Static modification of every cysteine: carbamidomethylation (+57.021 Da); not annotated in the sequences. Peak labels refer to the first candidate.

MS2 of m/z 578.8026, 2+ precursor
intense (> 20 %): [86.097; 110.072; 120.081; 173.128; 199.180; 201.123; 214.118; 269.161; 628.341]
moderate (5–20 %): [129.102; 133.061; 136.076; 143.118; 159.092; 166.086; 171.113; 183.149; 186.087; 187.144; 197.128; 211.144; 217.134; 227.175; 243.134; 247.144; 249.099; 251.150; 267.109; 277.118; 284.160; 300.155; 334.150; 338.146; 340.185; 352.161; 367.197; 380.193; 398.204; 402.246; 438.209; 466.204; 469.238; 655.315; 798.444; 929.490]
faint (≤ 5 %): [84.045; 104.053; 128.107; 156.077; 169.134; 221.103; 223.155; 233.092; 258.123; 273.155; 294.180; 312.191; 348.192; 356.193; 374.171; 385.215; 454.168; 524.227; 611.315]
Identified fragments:
y2+ 269.161
y3+ 398.204
y4+ 469.238
y5+ 655.315
b2+ 201.123
y2-H2O+ 251.150
y3-H2O+ 380.193
b3-H2O+ 284.160
b4-H2O+ 385.215
a2+ 173.128
internal EH-H2O 249.099
internal WA 258.123
internal EH 267.109
internal AEH 338.146
internal WAEH 524.227
E-H2O immonium 84.045
L/I immonium 86.097
H immonium 110.072
W immonium 159.092
Top hit: SLTTVWAEHL (99%)
Modifications: none; Molecular formula: C53H81N13O16; Theoretical neutral mass: 1155.5924 Da; Cleavages seen: 5 of 9; Protein: Large ribosomal subunit protein uL3 (RPL3, P14126); Residues: 101-110; Protein's organism: Saccharomyces cerevisiae; Termini: one end was not made by the enzyme; Order not fixed by the main ion series: S1-L2, T3-V5, H9-L10

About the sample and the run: Organism: Saccharomyces cerevisiae. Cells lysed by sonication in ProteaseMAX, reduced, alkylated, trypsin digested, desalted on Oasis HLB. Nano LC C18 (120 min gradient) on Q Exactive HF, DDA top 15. Recorded for this sample: medium: YPD. Proteins were subjected to digestion with trypsin. Run on Q Exactive HF.